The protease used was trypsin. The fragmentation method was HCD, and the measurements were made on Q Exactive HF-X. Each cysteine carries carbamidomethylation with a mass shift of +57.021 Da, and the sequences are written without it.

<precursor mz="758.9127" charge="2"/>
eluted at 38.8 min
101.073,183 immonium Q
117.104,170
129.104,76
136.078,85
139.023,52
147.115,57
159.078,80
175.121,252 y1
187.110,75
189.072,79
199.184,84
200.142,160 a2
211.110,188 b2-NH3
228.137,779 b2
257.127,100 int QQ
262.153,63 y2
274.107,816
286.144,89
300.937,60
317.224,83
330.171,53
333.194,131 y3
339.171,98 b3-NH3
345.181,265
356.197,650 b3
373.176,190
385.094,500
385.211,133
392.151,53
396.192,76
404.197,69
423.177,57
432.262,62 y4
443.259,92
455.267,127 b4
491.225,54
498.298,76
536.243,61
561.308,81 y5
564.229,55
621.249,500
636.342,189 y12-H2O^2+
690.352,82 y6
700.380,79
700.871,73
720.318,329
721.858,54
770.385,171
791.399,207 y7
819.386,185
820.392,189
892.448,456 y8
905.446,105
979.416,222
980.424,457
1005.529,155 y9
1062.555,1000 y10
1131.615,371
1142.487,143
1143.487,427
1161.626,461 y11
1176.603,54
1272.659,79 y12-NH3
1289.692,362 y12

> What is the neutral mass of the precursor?
By the relation M = (m/z − 1.00728) × 2, M is 1515.811 Da.

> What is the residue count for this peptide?
14 amino acid residues.

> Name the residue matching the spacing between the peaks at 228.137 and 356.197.
For a gap of 128.060, the match is glutamine (Q), with residue mass 128.059.

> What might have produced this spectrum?
VQQVGLTTEEVASR [99%]
Likely co-fragmented peptide: TGDVYCVVGCGGDR, charge 2, m/z 757.83; its peaks: b2 = 159.078, b3 = 274.107, b4 = 373.176, y4 = 404.197, b5 = 536.243, y5 = 564.229, y6 = 621.249, y7 = 720.318, y8 = 819.386, y9 = 979.416, y10 = 1142.487